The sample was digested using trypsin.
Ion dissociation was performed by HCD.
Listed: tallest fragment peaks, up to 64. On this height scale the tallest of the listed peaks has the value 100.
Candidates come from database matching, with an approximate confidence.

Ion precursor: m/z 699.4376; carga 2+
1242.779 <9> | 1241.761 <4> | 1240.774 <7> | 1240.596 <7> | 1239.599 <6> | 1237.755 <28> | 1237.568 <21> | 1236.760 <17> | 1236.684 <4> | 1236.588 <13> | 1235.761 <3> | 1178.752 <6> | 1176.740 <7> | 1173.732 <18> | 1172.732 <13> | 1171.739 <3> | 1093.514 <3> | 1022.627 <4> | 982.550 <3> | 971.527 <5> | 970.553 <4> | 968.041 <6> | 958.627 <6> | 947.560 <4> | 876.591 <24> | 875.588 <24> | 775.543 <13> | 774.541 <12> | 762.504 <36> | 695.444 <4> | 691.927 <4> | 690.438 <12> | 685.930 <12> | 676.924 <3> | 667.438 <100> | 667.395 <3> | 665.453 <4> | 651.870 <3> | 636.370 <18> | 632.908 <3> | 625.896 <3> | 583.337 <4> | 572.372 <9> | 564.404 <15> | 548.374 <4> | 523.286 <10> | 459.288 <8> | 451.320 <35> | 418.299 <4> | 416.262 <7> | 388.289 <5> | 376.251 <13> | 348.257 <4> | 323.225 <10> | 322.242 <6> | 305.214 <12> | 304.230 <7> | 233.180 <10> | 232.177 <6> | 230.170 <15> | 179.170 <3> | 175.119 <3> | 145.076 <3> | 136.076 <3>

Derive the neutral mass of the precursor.
Multiplying (m/z − 1.00728) by 2 gives a neutral mass of 1396.861 Da.

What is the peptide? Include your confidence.
(+304.21)-AM(+15.99)LPTLK(+304.21) [near certain, 99%]

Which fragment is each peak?
whole tag = 305.214 | a1 = 348.257 | b1 = 376.251 | y1 = 451.320 | b2-CH4SO = 459.288 | b2 = 523.286 | y2 = 564.404 | b3-CH4SO = 572.372 | b3 = 636.370 | y3 = 665.453 | precursor-CH4SO²⁺ = 667.438 | precursor-H2O²⁺ = 690.438 | y4 = 762.504 | y5 = 875.588 | y5 isotope = 876.591 | b6 = 947.560 | y6-CH4SO = 958.627 | y6 = 1022.627